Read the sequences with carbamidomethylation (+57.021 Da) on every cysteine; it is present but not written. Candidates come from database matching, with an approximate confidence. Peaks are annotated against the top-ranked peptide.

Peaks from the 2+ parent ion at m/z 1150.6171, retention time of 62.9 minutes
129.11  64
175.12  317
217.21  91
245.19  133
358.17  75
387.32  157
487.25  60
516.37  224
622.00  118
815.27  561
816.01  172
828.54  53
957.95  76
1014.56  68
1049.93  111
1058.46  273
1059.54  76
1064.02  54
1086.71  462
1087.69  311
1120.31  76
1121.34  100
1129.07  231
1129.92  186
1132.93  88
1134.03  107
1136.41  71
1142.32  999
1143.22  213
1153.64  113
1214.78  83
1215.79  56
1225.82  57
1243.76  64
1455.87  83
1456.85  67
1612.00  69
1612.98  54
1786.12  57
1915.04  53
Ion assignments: 175.12 is y1; 387.32 is y3; 516.37 is y4; 1086.71 is y10; 622.00 is y11(2+); 815.27 is y15(2+); 828.54 is b8; 1058.46 is b10; 1214.78 is b11; 1225.82 is y11-NH3; 1455.87 is y13-NH3; 1612.00 is y15-NH3; 1059.54 is b10 M+1; 1087.69 is y10 M+1; 1215.79 is b11 M+1; 1456.85 is y13-NH3 M+1; 1612.98 is y15-NH3 M+1
Best match: GKPFIEGVTERPGTSVEELVR [good, 90%]
Theoretical neutral mass: 2299.2172 Da | Error: +1.1 ppm | Explained intensity: 48% | Bonds covered: 7 of 20 | Taxon: Toxoplasma gondii | Stretches of unproven order: G1-E6, G7-V8, T9-E10, P12-E17, L19-V20

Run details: The biological material was derived from Toxoplasma gondii. Protein cleavage by trypsin. MS instrument: Orbitrap Eclipse. MS2 resolution: low (0.5 m/z tolerance).